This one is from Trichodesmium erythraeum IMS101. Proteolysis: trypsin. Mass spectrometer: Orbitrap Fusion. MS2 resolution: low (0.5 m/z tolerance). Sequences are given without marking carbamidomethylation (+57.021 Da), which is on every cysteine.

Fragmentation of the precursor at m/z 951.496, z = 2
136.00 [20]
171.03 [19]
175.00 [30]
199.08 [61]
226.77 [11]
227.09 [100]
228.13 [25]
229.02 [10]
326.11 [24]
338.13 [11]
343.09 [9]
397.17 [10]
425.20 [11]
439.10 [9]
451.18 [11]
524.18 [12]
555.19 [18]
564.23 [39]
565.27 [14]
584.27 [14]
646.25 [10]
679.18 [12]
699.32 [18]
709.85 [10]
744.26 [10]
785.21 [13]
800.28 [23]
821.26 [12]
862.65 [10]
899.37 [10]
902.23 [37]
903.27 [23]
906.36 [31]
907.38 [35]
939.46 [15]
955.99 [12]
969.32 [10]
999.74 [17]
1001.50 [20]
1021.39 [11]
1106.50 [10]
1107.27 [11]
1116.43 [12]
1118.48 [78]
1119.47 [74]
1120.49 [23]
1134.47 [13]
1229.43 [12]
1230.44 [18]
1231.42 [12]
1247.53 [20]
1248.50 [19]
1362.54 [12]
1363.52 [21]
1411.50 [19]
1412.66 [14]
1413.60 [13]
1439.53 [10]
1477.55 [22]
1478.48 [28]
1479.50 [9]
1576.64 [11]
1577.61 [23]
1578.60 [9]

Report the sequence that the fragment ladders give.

For the precursor at m/z 951.496 in charge state 2+, the neutral mass is 1900.977 Da.

The y ions, taken from the C-terminus, build up from water plus a proton (19.018):
y1 175.00: +155.98 = R
y2 338.13: +163.13 = Y
y3 451.18: +113.05 = L/I
y4 564.23: +113.05 = L/I
y5 679.18: +114.95 = D
y7 906.36: +227.18 = possibly A + R, or K/Q + V, or L/I + N (order not shown)
y8 1021.39: +115.03 = D
y9 1118.48: +97.09 = P
y10 1247.53: +129.05 = E
y11 1362.54: +115.01 = D
y12 1477.55: +115.01 = D
y13 1576.64: +99.09 = V
Going from the last y ion to the whole peptide (MH+): 325.34 = an open gap

b series, read from the N-terminus, beginning at a proton (1.007):
b2 227.09: +226.08 = possibly E + P, or L/I + L/I (order not shown)
b3 326.11: +99.02 = V
b4 425.20: +99.09 = V

Reading, N- to C-terminus: {226.08}VVDDEPD{227.18}DLLYR (unresolved stretches are given as masses). L is written for L/I.

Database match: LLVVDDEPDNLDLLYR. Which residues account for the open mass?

226.08 = LL (calculated 226.168)
227.18 = NL (calculated 227.127)
Total: 1900.978 Da calculated, 1900.977 Da from the precursor.

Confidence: near certain
Peak identities: 175.00 (y1), 338.13 (y2), 451.18 (y3), 564.23 (y4), 679.18 (y5), 906.36 (y7), 1021.39 (y8), 1118.48 (y9), 1247.53 (y10), 1362.54 (y11), 1477.55 (y12), 1576.64 (y13), 227.09 (b2), 326.11 (b3), 425.20 (b4), 1230.44 (y10-NH3), 199.08 (a2), 397.17 (a4), 136.00 (imm Y), 565.27 (y4 13C), 1231.42 (y10-NH3 13C), 1248.50 (y10 13C)